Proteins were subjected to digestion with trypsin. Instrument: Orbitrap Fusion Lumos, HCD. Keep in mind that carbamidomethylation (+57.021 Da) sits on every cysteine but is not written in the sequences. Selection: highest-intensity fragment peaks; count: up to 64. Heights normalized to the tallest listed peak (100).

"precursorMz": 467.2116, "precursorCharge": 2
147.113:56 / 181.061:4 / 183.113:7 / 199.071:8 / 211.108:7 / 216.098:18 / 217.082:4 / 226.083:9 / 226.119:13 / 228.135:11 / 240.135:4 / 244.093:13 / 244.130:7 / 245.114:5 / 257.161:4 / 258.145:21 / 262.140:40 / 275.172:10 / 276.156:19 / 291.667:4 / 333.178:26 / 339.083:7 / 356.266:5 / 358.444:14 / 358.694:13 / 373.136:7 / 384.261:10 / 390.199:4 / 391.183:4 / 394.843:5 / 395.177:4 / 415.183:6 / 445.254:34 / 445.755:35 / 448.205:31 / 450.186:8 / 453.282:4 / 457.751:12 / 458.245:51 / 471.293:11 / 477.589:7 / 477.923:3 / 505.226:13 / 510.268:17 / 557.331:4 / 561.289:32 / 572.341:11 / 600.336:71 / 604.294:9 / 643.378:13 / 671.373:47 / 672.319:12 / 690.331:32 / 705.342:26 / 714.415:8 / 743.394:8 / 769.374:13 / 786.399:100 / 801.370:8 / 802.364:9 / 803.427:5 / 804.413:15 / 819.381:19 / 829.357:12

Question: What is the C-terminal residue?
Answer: Residue: lysine (K).

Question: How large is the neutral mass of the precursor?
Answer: M = (m/z − 1.00728) × 2 = 932.409 Da.

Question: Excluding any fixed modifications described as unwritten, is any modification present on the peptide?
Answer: Modifications to report: none.

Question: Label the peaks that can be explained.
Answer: 147.113 -> y1 +K; 276.156 -> y2 +E; 391.183 -> y3 +D; 448.205 -> y4 +G; 561.289 -> y5 +L; 690.331 -> y6 +E; 819.381 -> y7 +E; 244.093 -> b2 +NE; 373.136 -> b3 +E; 258.145 -> y2-H2O; 672.319 -> y6-H2O; 801.370 -> y7-H2O; 226.083 -> b2-H2O; 216.098 -> a2; 415.183 -> internal ELGD

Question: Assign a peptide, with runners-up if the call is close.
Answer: NEELGDEK
Match confidence: very strong
Other candidates: none
Likely also present: LNTVDDQK, 2+, precursor 466.74. Ions: 228.135 -> b2; 275.172 -> y2; 390.199 -> y3; 505.226 -> y4; 604.294 -> y5; 705.342 -> y6